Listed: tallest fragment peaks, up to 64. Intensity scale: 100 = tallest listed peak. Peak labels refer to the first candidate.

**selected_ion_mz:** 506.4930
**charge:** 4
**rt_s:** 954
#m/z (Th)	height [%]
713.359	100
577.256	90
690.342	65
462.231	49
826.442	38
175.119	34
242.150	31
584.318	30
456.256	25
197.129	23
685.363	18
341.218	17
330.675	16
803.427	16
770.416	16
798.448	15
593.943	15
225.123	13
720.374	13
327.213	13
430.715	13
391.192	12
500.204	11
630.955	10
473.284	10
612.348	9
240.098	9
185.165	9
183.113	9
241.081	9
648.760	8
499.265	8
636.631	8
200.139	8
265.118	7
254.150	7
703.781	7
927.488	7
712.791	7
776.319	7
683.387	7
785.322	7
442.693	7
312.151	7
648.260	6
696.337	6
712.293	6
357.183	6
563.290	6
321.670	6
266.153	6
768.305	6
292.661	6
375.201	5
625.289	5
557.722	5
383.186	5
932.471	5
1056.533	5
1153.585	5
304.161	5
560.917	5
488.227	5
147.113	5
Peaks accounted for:
| m/z | ion |
|---|---|
| 175.119 | y1 |
| 225.123 | b2-NH3 |
| 242.150 | b2 |
| 266.153 | y4++ |
| 304.161 | y2 |
| 321.670 | y5-H2O++ |
| 330.675 | y5++ |
| 341.218 | b3 |
| 375.201 | y3 |
| 442.693 | y7++ |
| 500.204 | y8++ |
| 557.722 | y9++ |
| 648.260 | y11-H2O++ |
| 648.760 | y11-NH3++ |
| 712.293 | y12-H2O++ |
| 712.791 | y12-H2O++ isotope |
| 776.319 | y13-H2O++ |
| 785.322 | y13++ |
Proposed peptides:
- IQVLQQQADDAEERAER + an aluminium ion in place of three protons (+23.958 Da) (site open) 0.90
Neutral mass: 2021.943 Da

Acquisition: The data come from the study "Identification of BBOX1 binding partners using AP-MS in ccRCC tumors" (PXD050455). The biological material was derived from Homo sapiens. Experimental condition: material: cell-derived xenograft tumor; extract: HA-agarose immunoprecipitate, tryptic digest. The protein sample was treated with trypsin for digestion. Acquisition details: instrument Q Exactive HF, fragmentation HCD.